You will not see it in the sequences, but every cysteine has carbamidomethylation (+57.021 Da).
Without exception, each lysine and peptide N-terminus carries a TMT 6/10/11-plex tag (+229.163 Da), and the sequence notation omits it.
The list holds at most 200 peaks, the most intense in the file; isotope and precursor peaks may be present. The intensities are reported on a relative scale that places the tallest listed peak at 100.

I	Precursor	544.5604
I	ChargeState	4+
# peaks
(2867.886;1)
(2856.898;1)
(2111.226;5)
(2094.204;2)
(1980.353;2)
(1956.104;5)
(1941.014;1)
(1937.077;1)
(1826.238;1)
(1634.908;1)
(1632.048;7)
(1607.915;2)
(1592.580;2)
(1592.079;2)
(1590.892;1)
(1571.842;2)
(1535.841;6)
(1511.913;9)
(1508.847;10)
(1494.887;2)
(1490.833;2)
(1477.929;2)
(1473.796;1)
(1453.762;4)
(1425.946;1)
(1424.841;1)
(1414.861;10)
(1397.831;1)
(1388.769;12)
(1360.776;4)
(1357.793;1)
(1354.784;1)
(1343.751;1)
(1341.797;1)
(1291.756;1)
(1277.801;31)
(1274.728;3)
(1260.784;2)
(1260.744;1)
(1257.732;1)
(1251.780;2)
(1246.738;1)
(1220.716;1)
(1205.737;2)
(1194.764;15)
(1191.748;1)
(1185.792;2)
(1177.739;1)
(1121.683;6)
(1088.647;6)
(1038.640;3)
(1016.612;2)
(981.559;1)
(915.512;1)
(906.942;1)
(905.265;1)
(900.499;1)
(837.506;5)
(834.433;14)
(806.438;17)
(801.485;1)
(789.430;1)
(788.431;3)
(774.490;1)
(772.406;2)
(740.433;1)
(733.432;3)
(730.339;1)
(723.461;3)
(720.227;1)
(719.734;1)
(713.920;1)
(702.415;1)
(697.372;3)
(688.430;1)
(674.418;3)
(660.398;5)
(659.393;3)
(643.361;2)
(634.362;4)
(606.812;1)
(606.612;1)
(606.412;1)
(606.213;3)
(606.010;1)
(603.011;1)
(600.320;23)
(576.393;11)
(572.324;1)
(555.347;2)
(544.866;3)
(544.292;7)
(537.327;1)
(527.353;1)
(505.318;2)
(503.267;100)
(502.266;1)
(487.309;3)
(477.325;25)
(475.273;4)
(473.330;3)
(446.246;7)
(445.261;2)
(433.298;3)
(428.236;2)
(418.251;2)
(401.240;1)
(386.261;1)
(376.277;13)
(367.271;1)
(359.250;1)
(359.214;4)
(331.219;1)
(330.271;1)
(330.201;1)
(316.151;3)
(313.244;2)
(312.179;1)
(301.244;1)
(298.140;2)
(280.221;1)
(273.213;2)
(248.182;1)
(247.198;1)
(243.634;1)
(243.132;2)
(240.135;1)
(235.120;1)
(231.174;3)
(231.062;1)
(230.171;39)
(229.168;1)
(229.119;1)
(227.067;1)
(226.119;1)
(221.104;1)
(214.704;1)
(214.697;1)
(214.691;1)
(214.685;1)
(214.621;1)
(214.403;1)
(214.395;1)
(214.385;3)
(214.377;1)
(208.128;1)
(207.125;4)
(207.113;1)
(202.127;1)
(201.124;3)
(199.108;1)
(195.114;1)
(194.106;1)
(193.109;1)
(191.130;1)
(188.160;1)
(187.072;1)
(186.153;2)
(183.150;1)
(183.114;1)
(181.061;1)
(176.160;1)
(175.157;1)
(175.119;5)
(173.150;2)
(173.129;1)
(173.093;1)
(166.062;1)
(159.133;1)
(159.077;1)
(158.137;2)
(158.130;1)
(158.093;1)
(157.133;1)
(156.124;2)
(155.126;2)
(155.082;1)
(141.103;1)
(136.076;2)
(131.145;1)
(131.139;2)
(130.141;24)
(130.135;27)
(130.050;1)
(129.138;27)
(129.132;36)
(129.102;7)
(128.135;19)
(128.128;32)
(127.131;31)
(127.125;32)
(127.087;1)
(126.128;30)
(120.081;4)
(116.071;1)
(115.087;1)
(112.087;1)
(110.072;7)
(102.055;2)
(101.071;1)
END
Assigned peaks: 102.055 [imm. E]; 110.072 [imm. H]; 120.081 [imm. F]; 126.128 [tag reporter]; 127.087 [GP-CO internal]; 127.125 [tag reporter]; 127.131 [tag reporter]; 128.128 [tag reporter]; 128.135 [tag reporter]; 129.132 [tag reporter]; 129.138 [tag reporter]; 130.135 [tag reporter]; 130.141 [tag reporter]; 131.139 [tag reporter]; 131.145 [tag reporter]; 155.082 [GP internal]; 173.129 [VT-CO internal]; 183.114 [VT-H2O internal]; 195.114 [PP internal]; 201.124 [VT internal]; 202.127 [VT internal isotope]; 207.125 [PH-CO internal]; 208.128 [PH-CO internal isotope]; 230.171 [intact tag]; 231.174 [intact tag isotope]; 235.120 [PH internal]; 331.219 [a(1)]; 359.214 [b(1)]; 359.250 [y(1)-NH3]; 376.277 [y(1)]; 418.251 [a(2)]; 428.236 [b(2)-H2O]; 446.246 [b(2)]; 475.273 [a(3)]; 477.325 [y(2)]; 503.267 [b(3)]; 572.324 [a(4)]; 576.393 [y(3)]; 600.320 [b(4)]; 697.372 [b(5)]; 723.461 [y(4)]; 806.438 [a(6)]; 834.433 [b(6)]; 837.506 [y(5)]; 1177.739 [y(6)-NH3]; 1194.764 [y(6)]; 1274.728 [b(8)-CH4SO]; 1277.801 [y(7)-CH4SO]; 1341.797 [y(7)]; 1388.769 [b(9)-CH4SO]; 1414.861 [y(8)-CH4SO]; 1511.913 [y(9)-CH4SO]; 1535.841 [b(10)-CH4SO]; 1634.908 [b(11)-CH4SO]
Best match: ESGPPHM(ox)KNFVTK
Probability: 99%
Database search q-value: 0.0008
Protein: Double-stranded RNA-binding protein Staufen homolog 1 (STAU1, O95793)
Species: Homo sapiens
Measured neutral mass: 2174.212 Da

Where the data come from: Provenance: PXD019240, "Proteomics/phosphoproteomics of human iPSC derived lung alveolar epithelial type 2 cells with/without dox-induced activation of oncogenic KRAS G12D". Taxon: Homo sapiens. Experimental condition: strain: iPSC line with NKX2-1 GFP and SFTPC tdTomato reporters; material: iPSC-derived alveolar epithelial type 2 cells; genotype: doxycycline-inducible KRAS G12D in AAVS1; extract: whole proteome; tmt mix: doxycycline vs vehicle. Digestion was done with trypsin. MS used: Q Exactive HF-X. Where isotope peaks gave a fragment's charge, it was converted to its singly charged m/z.